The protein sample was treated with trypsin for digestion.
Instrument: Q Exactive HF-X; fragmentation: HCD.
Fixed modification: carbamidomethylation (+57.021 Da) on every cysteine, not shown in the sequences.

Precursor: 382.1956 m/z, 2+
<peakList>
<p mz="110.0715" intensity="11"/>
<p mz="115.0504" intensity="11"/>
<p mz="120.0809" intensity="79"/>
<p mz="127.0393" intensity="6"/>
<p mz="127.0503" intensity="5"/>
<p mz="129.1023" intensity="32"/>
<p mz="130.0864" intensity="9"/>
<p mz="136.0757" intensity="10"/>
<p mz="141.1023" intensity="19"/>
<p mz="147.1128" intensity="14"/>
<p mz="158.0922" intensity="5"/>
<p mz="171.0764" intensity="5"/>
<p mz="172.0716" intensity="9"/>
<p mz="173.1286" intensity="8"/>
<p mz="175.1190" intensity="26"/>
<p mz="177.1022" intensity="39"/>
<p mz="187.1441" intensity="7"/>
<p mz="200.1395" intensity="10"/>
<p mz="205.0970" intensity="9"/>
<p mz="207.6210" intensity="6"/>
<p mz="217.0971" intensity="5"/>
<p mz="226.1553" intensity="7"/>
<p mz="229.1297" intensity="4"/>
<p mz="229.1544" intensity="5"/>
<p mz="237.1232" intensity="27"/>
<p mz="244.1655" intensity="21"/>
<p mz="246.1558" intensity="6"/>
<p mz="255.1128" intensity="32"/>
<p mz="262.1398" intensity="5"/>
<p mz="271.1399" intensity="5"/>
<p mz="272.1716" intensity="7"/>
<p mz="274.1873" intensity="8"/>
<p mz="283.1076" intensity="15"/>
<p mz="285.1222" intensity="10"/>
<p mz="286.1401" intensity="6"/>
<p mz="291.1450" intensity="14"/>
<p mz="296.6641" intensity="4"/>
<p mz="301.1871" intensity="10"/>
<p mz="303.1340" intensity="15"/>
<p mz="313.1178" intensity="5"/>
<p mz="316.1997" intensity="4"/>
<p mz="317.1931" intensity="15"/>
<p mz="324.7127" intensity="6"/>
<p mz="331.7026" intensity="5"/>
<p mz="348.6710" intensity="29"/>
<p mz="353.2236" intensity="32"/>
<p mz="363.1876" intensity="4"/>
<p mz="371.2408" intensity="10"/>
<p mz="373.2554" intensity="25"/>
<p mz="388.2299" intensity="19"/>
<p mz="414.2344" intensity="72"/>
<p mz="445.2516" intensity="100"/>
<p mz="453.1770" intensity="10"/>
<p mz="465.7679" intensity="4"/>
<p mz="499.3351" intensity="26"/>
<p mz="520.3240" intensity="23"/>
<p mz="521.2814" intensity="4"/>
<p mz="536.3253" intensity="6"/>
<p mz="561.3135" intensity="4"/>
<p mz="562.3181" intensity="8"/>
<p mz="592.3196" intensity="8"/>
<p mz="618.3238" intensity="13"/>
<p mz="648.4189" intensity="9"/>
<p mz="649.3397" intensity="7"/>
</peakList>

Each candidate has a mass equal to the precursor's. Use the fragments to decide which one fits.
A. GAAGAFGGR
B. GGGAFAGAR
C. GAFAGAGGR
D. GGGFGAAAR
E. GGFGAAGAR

D = GGGFGAAAR.

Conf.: 99%
Marked peaks: 445.2516 -> y5 | 120.0809 -> imm. F | 175.1190 -> y1 | 388.2299 -> y4 | 317.1931 -> y3 | 115.0504 -> b2 | 172.0716 -> b3 | 592.3196 -> y6 | 649.3397 -> y7 | 246.1558 -> y2 | 158.0922 -> y1-NH3 | 271.1399 -> internal GAAA | 296.6641 -> y6++ | 229.1297 -> y2-NH3